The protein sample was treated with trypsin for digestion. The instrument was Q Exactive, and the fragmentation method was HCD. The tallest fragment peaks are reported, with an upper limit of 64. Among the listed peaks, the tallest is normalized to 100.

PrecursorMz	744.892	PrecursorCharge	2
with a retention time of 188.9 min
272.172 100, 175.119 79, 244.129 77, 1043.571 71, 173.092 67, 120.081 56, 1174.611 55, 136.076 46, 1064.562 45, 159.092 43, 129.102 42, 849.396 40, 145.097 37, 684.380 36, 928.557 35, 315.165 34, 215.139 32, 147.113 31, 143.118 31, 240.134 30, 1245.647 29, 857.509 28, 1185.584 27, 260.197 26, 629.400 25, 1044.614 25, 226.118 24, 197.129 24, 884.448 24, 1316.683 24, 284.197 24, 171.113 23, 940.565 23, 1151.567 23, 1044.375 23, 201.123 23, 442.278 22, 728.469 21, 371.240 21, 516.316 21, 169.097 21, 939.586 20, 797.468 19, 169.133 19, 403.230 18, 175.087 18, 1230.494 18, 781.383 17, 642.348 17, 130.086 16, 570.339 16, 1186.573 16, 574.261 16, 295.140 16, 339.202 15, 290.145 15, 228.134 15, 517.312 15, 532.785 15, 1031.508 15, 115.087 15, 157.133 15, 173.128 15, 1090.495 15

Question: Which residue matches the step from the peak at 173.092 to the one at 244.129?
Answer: The separation is 71.037, consistent with alanine (A) at residue mass 71.037.

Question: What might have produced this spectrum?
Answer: TAAAMDAEVLLLDR - very high, 99%

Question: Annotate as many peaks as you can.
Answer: 175.119 = y1; 290.145 = y2; 403.230 = y3; 516.316 = y4; 629.400 = y5; 728.469 = y6; 857.509 = y7; 928.557 = y8; 1043.571 = y9; 1174.611 = y10; 1245.647 = y11; 1316.683 = y12; 173.092 = b2; 244.129 = b3; 315.165 = b4; 226.118 = b3-H2O; 145.097 = a2

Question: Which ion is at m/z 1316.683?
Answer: At m/z 1316.683 the ion is y12, which denotes the last 12 residues (AAMDAEVLLLDR), charge 1+.

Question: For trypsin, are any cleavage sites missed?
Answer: No, none.

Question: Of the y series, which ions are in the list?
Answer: y1, y2, y3, y4, y5, y6, y7, y8, y9, y10, y11 and y12.